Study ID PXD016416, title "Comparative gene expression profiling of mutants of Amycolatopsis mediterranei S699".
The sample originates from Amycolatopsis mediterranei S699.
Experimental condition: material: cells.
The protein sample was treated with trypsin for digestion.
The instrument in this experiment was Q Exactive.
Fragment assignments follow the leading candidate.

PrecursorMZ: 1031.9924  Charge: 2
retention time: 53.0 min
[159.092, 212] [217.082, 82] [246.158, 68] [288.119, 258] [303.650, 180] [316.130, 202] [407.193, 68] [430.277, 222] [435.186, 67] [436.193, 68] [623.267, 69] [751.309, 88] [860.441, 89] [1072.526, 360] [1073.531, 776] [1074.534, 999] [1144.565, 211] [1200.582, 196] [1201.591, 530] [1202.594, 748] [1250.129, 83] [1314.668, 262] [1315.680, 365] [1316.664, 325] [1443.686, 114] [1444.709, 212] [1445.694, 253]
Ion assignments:
246.158  y2
430.277  y4
860.441  y8
1072.526  y10
1200.582  y12
217.082  b2
288.119  b3
435.186  b4
407.193  a4
159.092  imm(W)
Top candidate: TDAFWELGAPDESVDAIAR
ID confidence: 90%
Modified residues: none
Molecular formula: C91H135N23O32
Theoretical neutral mass: 2061.9643 Da
Explained intensity: 23%
Bonds covered: 8 of 18
From protein: 3-amino-5-hydroxybenzoate synthase (rifK, O52552)
Residues: 329-347
Taxon: Amycolatopsis mediterranei
Residues whose order the peaks leave open: T1-D2, W5-L7, G8-A9, P10-D11, E12-D15, A16-I17, A18-R19